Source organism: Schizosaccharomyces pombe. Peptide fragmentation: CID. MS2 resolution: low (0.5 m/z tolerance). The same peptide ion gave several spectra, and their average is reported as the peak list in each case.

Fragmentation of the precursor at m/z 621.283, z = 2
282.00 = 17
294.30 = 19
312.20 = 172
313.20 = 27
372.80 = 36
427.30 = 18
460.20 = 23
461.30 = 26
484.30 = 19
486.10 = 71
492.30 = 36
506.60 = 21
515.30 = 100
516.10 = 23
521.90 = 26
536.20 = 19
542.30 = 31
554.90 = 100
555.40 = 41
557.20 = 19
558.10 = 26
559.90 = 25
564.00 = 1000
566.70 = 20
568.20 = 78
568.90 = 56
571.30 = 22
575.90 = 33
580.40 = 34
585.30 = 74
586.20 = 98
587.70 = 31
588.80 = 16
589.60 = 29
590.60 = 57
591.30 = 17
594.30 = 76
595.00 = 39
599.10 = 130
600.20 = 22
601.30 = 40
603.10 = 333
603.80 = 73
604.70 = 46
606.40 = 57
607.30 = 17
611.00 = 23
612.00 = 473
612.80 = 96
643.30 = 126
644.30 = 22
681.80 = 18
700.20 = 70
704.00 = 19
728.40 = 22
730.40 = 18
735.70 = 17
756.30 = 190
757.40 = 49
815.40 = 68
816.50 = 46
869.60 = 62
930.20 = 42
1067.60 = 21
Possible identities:
#1 DPC[Carbamidomethyl]ILTDDHR (secure, 99%)
PTMs: carbamidomethylation on C3
Calculated mass: 1240.5506 Da
Backbone bonds with an ion: 8 of 9
From protein: Putative aldehyde dehydrogenase-like protein C21C3 (SPBC21C3.15c, Q9P7K9)
Location: 244-253
Stretches of unproven order: C3-I4
Assigned peaks:
y2: 312.20
b4: 486.10
y8++: 515.30
y4: 542.30
y9-H2O++: 554.90
y9++: 564.00
a5: 571.30
b5: 599.10
b5 isotope: 600.20
prec-H2O++: 612.00
y5: 643.30
y5 isotope: 644.30
b6: 700.20
y6: 756.30
y6 isotope: 757.40
b7: 815.40
b7 isotope: 816.50
b9: 1067.60